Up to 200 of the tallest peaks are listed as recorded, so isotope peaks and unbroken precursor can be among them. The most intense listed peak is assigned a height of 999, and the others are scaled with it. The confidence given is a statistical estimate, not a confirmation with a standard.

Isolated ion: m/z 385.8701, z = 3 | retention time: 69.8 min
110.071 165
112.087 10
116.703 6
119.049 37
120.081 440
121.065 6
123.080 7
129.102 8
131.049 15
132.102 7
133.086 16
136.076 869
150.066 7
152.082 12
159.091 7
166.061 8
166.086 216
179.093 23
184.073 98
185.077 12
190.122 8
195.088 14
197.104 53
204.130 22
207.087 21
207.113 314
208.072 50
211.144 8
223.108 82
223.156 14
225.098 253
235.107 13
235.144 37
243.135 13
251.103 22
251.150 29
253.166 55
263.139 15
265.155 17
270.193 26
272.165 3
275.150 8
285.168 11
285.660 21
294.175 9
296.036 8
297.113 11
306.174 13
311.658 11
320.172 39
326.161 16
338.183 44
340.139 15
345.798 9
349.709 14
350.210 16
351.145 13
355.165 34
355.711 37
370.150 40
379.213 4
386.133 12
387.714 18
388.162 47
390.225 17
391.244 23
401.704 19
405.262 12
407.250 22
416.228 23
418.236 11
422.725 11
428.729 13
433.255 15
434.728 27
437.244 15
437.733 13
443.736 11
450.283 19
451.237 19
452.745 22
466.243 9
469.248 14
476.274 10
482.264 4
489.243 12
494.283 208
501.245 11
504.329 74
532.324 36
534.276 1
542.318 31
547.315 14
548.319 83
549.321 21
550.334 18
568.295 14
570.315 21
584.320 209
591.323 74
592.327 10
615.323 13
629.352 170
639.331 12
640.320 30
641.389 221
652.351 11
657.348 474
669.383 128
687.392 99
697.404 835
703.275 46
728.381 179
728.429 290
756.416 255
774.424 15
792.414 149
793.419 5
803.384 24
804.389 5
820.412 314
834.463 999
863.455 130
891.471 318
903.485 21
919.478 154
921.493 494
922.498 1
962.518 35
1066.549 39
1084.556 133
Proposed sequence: AYSHLRYVF
Est. probability: 99%
Elemental formula: C56H78N14O13
Intensity explained: 58%
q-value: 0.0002
Protein: Protocadherin Fat 1 (FAT1, Q14517)
Residues: 394-402
Species: Homo sapiens
Neutral mass: 1154.588 Da
Order taken from the database: none
Peak identities:
110.071	immonium H
112.087	immonium R-NH3
120.081	immonium F
136.076	immonium Y
166.086	y1
197.104	int(SH-CO)
207.087	int(SH-H2O)
207.113	a2
223.108	int(YS-CO)
223.156	int(HL-CO)
225.098	int(SH)
235.107	b2
235.144	int(YV-CO)
251.103	int(YS)
251.150	int(HL)
263.139	int(YV)
265.155	y2
270.193	int(LR)
320.172	int(RY)
338.183	int(SHL)
370.150	int(YSH-H2O)
388.162	int(YSH)
407.250	int(HLR)
433.255	int(LRY)
494.283	int(SHLR)
501.245	int(YSHL)
532.324	int(LRYV)
570.315	int(HLRY)
584.320	y4
697.404	y5
728.381	b6
834.463	y6
903.485	y7-H2O
921.493	y7
922.498	y7 iso1
1066.549	y8-H2O
1084.556	y8

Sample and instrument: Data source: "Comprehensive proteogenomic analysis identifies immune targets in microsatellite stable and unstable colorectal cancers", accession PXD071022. The biological source of the sample is Homo sapiens. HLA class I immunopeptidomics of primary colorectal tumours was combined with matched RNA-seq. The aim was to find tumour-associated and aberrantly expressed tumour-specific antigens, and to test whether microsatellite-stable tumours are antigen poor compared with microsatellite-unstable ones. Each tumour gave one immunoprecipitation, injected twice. Experimental condition: material: primary tumor tissue (large intestine); clinical group: colorectal adenocarcinoma; extract: HLA class I peptides (W6/32 immunoprecipitation). Was there a digestion step? No, the peptides were measured without protease treatment. Which instrument? Orbitrap Ascend.